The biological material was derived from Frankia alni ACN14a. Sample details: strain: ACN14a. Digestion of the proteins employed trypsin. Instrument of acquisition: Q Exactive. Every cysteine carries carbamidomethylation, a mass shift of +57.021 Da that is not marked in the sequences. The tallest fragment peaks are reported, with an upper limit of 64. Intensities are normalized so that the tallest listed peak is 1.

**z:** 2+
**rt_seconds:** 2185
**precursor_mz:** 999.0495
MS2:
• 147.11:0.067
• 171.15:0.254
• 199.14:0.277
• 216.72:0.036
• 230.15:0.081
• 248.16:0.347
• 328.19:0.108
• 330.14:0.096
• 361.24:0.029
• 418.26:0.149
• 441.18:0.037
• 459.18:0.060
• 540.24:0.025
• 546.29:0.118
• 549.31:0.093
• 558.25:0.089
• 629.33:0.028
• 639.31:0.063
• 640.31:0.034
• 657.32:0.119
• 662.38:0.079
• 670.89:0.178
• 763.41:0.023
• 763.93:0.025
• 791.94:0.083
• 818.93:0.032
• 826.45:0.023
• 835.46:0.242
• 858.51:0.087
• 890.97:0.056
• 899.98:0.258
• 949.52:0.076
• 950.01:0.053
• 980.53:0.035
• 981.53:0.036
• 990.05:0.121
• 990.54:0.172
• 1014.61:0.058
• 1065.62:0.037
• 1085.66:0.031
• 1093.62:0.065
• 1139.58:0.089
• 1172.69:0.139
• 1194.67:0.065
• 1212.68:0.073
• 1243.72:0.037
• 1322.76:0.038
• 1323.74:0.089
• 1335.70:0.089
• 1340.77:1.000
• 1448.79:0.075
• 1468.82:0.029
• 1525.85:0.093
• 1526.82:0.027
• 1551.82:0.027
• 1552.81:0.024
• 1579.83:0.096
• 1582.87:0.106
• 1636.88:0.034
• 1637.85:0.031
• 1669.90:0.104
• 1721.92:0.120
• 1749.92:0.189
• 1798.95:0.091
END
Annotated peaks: 147.11 y1, 248.16 y2, 361.24 y3, 418.26 y4, 549.31 y5, 662.38 y6, 858.51 y8, 1014.61 y9, 1085.66 y10, 1172.69 y11, 1243.72 y12, 1340.77 y13, 670.89 y13++, 1468.82 y14, 1525.85 y15, 763.41 y15++, 1582.87 y16, 791.94 y16++, 1669.90 y17, 835.46 y17++, 1798.95 y18, 899.98 y18++, 949.52 y19++, 199.14 b2, 328.19 b3, 657.32 b7, 1139.58 b12, 1335.70 b14, 1448.79 b15, 1579.83 b16, 1636.88 b17, 818.93 b17++, 1749.92 b18, 230.15 y2-H2O, 1322.76 y13-H2O, 1323.74 y13-NH3, 826.45 y17-H2O++, 890.97 y18-H2O++, 639.31 b7-H2O, 640.31 b7-NH3, 171.15 a2, 1551.82 a16, 990.05 p-H2O++, 990.54 p-NH3++, 330.14 int. SGGQ
Best hit: VVESGGQPASARPVLMGITK 0.99
Chemical formula: C86H149N25O27S; Theoretical neutral mass: 1996.0775 Da; Precursor error: +3.5 ppm; Share of listed intensity explained: 85%; Cleavages seen: 18 of 19; Species: Frankia alni; Precursor neutral mass: 1996.084 Da